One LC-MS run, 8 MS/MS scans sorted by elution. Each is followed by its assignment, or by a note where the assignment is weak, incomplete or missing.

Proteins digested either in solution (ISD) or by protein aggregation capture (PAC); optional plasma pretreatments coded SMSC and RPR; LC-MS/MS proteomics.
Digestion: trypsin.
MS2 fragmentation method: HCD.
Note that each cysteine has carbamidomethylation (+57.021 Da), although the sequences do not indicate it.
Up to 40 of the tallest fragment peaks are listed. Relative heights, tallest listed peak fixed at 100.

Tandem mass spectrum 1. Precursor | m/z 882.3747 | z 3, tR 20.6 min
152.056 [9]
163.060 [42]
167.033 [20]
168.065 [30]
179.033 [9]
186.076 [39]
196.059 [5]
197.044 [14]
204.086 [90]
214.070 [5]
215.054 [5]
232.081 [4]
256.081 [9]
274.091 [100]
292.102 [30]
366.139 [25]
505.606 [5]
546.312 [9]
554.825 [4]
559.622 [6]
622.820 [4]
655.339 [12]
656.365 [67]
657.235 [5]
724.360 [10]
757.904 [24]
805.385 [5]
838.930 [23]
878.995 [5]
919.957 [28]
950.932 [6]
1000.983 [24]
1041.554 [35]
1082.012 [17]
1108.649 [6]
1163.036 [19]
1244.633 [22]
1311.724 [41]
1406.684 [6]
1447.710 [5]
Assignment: none found

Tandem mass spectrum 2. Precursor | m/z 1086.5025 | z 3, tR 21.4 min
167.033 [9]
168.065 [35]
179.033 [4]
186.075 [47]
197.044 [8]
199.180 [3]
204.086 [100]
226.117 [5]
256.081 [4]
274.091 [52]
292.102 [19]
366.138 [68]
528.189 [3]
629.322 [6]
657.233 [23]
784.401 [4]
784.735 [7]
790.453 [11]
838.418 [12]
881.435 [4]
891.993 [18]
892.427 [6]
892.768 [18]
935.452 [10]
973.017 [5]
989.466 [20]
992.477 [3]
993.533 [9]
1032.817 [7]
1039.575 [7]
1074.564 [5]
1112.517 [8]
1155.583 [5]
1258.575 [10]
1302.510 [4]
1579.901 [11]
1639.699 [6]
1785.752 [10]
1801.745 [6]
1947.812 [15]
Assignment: unidentified

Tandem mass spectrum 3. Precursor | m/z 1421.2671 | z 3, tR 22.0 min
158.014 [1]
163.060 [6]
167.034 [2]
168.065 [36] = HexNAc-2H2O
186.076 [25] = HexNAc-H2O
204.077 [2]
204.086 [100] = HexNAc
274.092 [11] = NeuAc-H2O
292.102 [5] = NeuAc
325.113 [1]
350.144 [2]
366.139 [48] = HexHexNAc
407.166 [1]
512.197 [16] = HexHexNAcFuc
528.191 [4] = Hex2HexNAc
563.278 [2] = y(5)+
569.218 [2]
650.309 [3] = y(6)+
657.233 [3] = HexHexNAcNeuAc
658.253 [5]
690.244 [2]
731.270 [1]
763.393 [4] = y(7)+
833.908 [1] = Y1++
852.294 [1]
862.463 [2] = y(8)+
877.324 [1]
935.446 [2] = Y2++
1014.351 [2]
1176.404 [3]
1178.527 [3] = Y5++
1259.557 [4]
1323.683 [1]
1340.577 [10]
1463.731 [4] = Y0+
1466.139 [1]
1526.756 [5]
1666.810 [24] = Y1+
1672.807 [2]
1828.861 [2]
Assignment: SENASLVLSSSNQK with an N-glycan of about 2798 Da, composition not settled (prob. 0.90)

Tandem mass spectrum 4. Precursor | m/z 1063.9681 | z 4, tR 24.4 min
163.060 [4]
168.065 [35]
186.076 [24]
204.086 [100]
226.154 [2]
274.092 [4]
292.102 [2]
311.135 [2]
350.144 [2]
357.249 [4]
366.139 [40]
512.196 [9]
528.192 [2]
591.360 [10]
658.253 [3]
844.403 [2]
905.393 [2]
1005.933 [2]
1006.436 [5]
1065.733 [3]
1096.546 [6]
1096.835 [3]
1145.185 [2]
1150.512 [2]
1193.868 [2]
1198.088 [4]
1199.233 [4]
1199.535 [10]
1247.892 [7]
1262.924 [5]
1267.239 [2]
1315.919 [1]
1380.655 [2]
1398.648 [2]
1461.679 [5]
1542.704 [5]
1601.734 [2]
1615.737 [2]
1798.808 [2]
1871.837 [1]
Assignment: unidentified

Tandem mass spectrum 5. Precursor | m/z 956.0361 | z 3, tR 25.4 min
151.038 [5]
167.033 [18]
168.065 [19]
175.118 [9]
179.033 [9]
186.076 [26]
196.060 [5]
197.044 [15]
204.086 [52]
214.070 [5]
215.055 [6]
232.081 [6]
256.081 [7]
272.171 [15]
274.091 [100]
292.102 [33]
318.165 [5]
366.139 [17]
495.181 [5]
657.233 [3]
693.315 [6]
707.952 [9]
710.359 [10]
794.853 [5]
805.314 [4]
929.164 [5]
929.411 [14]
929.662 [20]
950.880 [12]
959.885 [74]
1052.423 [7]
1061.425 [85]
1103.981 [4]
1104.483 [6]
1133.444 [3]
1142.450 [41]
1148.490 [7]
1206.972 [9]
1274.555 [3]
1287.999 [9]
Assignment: no reliable match

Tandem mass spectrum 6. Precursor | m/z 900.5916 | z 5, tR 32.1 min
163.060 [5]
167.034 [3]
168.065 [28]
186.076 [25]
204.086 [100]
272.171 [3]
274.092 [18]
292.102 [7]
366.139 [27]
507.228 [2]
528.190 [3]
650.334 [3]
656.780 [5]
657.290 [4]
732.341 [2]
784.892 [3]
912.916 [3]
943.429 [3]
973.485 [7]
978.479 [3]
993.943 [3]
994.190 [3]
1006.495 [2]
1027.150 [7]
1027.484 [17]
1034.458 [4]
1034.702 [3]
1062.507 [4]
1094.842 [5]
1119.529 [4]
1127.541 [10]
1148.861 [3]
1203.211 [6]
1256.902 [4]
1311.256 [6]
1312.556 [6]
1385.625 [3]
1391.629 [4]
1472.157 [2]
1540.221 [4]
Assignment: not identified

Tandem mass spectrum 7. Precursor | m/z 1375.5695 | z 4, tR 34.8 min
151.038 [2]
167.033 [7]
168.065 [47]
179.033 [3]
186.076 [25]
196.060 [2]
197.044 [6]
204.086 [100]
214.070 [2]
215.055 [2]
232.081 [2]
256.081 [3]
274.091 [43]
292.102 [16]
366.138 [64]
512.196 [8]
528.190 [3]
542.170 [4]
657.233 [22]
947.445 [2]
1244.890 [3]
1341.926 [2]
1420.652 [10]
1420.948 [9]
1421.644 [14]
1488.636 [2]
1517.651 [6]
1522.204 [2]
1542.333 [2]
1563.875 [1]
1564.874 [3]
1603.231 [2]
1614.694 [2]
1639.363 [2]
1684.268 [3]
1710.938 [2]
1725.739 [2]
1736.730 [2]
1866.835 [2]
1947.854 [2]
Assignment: unassigned

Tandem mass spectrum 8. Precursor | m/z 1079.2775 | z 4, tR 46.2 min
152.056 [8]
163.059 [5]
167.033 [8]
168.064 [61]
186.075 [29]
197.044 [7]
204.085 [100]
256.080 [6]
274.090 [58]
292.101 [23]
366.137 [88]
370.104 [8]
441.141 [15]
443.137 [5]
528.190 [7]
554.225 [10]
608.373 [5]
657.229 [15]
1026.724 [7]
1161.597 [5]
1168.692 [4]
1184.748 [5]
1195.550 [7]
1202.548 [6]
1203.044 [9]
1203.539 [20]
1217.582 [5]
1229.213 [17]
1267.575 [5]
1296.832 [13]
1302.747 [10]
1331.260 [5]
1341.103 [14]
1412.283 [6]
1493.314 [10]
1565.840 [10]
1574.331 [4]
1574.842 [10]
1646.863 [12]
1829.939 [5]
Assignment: no reliable match